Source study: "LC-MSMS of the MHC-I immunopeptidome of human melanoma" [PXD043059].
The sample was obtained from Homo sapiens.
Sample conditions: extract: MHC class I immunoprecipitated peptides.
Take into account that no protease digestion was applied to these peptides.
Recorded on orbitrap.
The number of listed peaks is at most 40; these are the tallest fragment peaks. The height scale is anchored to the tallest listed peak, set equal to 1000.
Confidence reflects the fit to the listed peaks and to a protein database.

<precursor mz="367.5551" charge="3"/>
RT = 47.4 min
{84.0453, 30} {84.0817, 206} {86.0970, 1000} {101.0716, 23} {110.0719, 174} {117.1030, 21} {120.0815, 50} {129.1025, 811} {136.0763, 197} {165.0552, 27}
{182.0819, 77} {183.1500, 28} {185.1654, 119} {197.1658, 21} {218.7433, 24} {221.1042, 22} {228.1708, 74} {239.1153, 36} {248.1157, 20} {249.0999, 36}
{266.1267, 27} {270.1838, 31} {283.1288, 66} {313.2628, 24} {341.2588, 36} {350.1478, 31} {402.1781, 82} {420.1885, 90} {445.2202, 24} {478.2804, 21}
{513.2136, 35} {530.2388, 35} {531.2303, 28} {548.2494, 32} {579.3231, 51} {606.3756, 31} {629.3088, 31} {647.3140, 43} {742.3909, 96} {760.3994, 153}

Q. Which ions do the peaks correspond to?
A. 86.0970 [imm L/I], 84.0817 [imm K-17], 136.0763 [imm Y], 110.0719 [imm H], 760.3994 [y6], 185.1654 [a2], 742.3909 [y6-18], 420.1885 [y3], 402.1781 [y3-18], 182.0819 [y1], 228.1708 [internal-VK], 283.1288 [y2], 647.3140 [y5], 239.1153 [internal-HT], 341.2588 [b3], 530.2388 [y4-18], 548.2494 [y4], 629.3088 [y5-18], 84.0453 [imm Q-17], 266.1267 [internal-QH], 313.2628 [a3], 101.0716 [imm Q], 221.1042 [internal-HT-18], 478.2804 [internal-LVQH]

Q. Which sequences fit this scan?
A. LVKLVQHTY
Chance of being right: 0.99

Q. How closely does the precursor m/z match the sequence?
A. The m/z should be 367.5536 in theory, so the error is +4.1 ppm.

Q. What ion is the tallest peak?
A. The identity of the m/z 86.0970 peak is imm L/I: the immonium ion of leucine or isoleucine.